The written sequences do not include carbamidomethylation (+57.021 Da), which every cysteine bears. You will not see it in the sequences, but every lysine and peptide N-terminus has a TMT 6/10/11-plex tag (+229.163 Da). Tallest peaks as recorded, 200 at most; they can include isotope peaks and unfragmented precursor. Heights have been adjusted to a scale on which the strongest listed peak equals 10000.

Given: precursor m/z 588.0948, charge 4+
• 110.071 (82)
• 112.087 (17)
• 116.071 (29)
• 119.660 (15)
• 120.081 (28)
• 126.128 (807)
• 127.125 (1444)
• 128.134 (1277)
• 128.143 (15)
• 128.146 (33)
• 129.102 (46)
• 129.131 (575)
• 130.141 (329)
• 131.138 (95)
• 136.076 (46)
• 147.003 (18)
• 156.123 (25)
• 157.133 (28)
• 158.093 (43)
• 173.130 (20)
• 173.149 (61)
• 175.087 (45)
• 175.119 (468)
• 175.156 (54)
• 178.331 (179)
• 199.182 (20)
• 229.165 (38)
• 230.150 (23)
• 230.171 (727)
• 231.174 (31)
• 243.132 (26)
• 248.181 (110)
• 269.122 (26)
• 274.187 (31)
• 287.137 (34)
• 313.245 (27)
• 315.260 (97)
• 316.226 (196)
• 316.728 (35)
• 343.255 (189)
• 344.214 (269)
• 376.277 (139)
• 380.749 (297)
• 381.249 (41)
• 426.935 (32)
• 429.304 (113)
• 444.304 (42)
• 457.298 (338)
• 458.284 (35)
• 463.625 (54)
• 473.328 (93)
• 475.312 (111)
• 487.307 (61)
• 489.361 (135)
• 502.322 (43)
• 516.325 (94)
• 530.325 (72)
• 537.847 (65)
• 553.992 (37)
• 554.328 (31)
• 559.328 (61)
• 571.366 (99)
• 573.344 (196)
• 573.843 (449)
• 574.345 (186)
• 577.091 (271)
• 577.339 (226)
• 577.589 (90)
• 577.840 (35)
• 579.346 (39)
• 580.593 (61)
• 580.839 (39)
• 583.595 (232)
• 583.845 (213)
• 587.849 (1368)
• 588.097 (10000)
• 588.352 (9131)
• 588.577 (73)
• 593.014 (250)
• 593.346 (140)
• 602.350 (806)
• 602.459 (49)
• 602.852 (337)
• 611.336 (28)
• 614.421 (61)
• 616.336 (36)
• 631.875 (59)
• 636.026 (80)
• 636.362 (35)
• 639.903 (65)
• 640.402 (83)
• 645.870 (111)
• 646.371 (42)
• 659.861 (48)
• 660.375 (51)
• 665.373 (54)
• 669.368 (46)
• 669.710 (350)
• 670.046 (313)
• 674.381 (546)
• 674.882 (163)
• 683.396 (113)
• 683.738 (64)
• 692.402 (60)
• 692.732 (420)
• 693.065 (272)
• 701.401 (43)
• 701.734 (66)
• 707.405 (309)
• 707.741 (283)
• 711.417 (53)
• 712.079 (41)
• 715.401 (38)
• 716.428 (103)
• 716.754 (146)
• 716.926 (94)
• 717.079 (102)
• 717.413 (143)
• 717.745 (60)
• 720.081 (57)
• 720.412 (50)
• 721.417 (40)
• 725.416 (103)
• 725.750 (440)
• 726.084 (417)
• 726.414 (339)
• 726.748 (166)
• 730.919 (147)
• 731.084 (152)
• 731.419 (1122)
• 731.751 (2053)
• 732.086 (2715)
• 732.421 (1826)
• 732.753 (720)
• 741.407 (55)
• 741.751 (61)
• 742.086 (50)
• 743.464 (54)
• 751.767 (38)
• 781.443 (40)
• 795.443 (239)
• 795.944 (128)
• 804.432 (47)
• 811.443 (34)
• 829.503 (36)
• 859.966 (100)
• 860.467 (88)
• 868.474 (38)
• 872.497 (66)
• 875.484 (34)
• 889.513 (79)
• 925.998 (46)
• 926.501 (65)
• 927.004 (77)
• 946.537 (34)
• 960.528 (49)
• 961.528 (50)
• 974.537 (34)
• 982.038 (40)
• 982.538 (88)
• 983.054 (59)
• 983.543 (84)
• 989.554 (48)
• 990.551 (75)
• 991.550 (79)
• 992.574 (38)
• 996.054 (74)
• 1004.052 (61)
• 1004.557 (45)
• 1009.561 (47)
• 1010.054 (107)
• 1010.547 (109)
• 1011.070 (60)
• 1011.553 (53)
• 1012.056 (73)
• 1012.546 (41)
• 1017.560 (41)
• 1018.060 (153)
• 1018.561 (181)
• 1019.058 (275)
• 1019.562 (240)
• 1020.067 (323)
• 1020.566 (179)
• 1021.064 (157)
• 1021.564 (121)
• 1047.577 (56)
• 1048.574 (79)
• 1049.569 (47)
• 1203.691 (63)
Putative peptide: LTETKDGSGLEEKVR [secure, 99%]
Modified residues: only the fixed ones | Calculated monoisotopic mass: 2348.3520 Da | Share of listed intensity explained: 63% | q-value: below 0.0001 | Protein: Nuclear autoantigenic sperm protein (NASP, P49321) | Location: 401-415 | Species: Homo sapiens | Observed mass: 2348.350 Da
Interpreted peaks:
* 112.087 = imm(R-NH3)
* 126.128 = tag reporter
* 127.125 = tag reporter
* 128.134 = tag reporter
* 129.131 = tag reporter
* 130.141 = tag reporter
* 131.138 = tag reporter
* 158.093 = y1-NH3+
* 175.119 = y1+
* 230.171 = cleaved tag
* 231.174 = cleaved tag 13C
* 243.132 = internal LE
* 274.187 = y2+
* 315.260 = a1+
* 316.226 = y3++
* 316.728 = y3++ 13C
* 343.255 = b1+
* 380.749 = y4++
* 381.249 = y4++ 13C
* 444.304 = b2+
* 487.307 = internal EK
* 516.325 = b5++
* 530.325 = y7++
* 559.328 = y11+++
* 573.344 = b3+
* 573.843 = b6++
* 574.345 = b6++ 13C
* 583.595 = p-H2O++++
* 583.845 = p-NH3++++
* 588.097 = p++++
* 588.352 = internal ETK
* 593.014 = y12+++
* 593.346 = y12+++ 13C
* 602.350 = b7++
* 602.852 = b7++ 13C
* 614.421 = y3-NH3+
* 636.026 = y13+++
* 636.362 = y13+++ 13C
* 645.870 = b8++
* 646.371 = b8++ 13C
* 659.861 = y10++
* 665.373 = b9-H2O++
* 669.710 = y14+++
* 670.046 = y14+++ 13C
* 674.381 = b4+
* 692.732 = b13+++
* 693.065 = b13+++ 13C
* 725.750 = b14+++
* 726.084 = b14+++ 13C
* 726.414 = b14+++ 13C2
* 726.748 = b14+++ 13C3
* 730.919 = b10++
* 743.464 = y4-NH3+
* 795.443 = b11++
* 795.944 = b11++ 13C
* 859.966 = b12++
* 860.467 = b12++ 13C
* 872.497 = y5-NH3+
* 889.513 = y5+
* 1004.052 = y14++
* 1004.557 = y14++ 13C
* 1203.691 = b7+

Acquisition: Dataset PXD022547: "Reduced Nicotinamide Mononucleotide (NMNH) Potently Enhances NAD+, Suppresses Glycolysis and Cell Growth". The sample analysed here came from Homo sapiens. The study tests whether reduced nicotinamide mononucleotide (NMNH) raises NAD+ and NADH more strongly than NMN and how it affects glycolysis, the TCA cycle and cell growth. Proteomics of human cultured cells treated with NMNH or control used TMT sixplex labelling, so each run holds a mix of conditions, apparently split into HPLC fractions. Protein cleavage by trypsin. The instrument was Orbitrap Fusion Lumos, and the fragmentation method was HCD.